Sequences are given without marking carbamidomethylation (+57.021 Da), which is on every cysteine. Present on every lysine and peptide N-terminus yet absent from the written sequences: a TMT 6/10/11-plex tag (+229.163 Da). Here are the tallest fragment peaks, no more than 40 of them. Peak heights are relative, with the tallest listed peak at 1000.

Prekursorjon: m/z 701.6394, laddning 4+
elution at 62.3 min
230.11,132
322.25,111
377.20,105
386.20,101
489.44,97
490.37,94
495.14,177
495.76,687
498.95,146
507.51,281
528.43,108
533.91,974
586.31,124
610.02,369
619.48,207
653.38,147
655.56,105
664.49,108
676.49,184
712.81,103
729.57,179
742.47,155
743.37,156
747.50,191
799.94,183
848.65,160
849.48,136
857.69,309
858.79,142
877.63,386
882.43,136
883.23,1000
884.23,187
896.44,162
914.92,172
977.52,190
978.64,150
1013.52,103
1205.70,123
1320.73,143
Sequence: FLEGATELDDLKPGSEALQRR
Confidence: 0.99
PTMs: only the fixed ones
Formula: C117[13C]8H205N31[15N]2O39
Calculated mass: 2802.5282 Da
Error: +0.1 ppm
Share of listed intensity explained: 59%
Cleavages seen: 11 of 20
Residues whose order the peaks leave open: L2-E3, T6-E7, L11-K12, P13-E16, A17-R20
Explained peaks:
- y5 2+, 322.25
- b1, 377.20
- b7 2+ or y11-H2O 3+, 489.44
- y11 3+, 495.76
- y9 2+, 507.51
- y12 3+, 533.91
- y14 3+, 610.02
- b3, 619.48
- b4, 676.49
- y11 2+, 742.47
- b5, 747.50
- y12 2+, 799.94
- b6 or y13-H2O 2+, 848.65
- y13 2+, 857.69
- b20 3+, 877.63
- b12 2+, 896.44
- b7, 977.52
- y9, 1013.52
- b9, 1205.70
- b10, 1320.73

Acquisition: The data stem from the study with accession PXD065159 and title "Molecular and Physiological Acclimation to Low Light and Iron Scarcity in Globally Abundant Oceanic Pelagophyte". Organism: Pelagomonas calceolata. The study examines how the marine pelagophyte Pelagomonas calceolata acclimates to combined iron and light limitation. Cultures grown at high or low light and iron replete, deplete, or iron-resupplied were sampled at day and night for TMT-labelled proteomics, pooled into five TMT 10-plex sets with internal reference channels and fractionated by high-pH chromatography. Sample conditions: strain: CCMP1756; material: cells; medium: Aquil synthetic seawater; mixed conditions: iron replete, deplete and resupply at high and low light, day and night, plus pooled reference; fraction: 10. Digestion: trypsin. Note that the data were acquired on LTQ Orbitrap Velos with CID fragmentation. Low-resolution MS/MS; allow 0.5 m/z on fragment masses.